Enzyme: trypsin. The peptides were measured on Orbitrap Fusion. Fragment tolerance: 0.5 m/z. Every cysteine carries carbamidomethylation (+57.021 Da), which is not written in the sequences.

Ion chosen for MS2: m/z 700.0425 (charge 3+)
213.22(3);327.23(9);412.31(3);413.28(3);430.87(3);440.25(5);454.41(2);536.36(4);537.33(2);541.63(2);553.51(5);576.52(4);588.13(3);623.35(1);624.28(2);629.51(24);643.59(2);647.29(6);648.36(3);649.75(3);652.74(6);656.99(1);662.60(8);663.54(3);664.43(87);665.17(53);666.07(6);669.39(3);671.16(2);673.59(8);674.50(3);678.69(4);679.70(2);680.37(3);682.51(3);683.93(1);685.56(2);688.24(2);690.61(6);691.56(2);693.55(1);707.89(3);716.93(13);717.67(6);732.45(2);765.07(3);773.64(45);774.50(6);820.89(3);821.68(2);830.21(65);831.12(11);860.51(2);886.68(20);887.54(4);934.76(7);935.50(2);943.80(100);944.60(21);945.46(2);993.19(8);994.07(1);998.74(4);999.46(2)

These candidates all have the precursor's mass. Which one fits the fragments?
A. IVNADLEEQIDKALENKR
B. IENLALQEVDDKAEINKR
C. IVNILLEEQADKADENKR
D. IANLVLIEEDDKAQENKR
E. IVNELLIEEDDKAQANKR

Candidate C: IVNILLEEQADKADENKR.

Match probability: 99%
Peak annotations: 732.45 (y6), 716.93 (y12^2+), 773.64 (y13^2+), 830.21 (y14^2+), 886.68 (y15^2+), 943.80 (y16^2+), 629.51 (y16^3+), 993.19 (y17^2+), 662.60 (y17^3+), 213.22 (b2), 327.23 (b3), 440.25 (b4), 536.36 (b5-17), 537.33 (b5-17 13C)